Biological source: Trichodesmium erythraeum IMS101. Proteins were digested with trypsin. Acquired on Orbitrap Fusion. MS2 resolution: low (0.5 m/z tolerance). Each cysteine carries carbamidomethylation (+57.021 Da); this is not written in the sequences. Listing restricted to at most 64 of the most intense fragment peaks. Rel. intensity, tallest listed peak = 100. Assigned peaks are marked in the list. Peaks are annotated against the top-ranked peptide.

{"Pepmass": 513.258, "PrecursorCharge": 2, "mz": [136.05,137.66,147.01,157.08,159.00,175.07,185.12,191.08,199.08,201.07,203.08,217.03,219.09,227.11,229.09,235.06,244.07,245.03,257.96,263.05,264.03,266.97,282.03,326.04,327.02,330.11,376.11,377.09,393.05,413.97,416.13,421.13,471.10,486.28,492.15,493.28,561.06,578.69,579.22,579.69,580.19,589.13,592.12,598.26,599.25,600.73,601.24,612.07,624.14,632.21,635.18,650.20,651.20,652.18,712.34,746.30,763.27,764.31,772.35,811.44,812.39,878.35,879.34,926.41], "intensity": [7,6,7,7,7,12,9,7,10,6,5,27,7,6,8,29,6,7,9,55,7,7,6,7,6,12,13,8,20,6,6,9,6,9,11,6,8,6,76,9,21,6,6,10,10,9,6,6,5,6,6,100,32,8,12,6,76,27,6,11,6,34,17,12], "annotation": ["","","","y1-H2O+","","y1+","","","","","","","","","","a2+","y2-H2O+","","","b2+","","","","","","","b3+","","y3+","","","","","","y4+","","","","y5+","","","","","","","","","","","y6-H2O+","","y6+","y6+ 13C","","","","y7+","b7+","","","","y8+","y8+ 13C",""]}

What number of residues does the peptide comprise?
Peptide length = 9 residues.

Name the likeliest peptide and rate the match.
FDLASVMSR [firm, 99%]

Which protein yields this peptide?
Glycogen debranching enzyme GlgX (Tery_1895, Q114C4), residues 341 to 349.

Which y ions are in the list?
y1, y3, y4, y5, y6, y7 and y8.

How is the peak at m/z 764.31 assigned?
For m/z 764.31, the assignment is b7+: the first 7 residues (FDLASVM), charge 1+.